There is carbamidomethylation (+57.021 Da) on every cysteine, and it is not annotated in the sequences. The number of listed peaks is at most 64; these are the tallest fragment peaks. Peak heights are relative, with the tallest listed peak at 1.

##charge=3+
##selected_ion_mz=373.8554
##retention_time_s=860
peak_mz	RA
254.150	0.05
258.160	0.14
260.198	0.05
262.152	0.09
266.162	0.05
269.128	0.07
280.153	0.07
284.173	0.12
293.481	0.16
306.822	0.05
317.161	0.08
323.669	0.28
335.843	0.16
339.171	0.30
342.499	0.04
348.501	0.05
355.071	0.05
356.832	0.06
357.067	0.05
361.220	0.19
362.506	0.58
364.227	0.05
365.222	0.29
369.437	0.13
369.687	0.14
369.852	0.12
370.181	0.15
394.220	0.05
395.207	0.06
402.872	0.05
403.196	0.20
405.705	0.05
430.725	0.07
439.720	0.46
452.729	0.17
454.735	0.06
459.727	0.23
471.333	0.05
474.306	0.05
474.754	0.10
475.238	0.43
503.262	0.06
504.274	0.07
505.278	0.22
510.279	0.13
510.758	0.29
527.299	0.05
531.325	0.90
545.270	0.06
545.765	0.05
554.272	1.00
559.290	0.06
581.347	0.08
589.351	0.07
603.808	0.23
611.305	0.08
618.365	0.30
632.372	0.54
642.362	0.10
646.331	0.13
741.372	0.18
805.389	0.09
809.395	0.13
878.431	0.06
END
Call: NPVYSFQHK (0.90)
PTMs: none | Elemental formula: C52H74N14O14 | Calculated mass: 1118.5509 Da | Matched intensity: 11% | Cleavages seen: 6 of 8 | Protein: D-alanine-D-alanine ligase family protein (MXAN_4097, Q1D4Z8) | Taxon: Myxococcus xanthus
Peak identities: {"266.162": "y2-18", "280.153": "y4^2", "284.173": "y2", "323.669": "y5^2", "335.843": "y8^3", "394.220": "y3-18", "395.207": "y3-17", "454.735": "y7^2", "503.262": "y8^2", "646.331": "y5", "809.395": "y6"}

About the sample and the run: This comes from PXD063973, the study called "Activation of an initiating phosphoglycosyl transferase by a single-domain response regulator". The sample originates from Myxococcus xanthus DK 1622. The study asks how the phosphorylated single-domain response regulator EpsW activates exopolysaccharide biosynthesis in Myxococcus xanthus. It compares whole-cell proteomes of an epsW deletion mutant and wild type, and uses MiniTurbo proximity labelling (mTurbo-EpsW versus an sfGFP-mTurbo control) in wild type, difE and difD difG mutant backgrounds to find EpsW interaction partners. Digestion was done with trypsin. How were the spectra acquired? On Orbitrap Exploris 480, using HCD.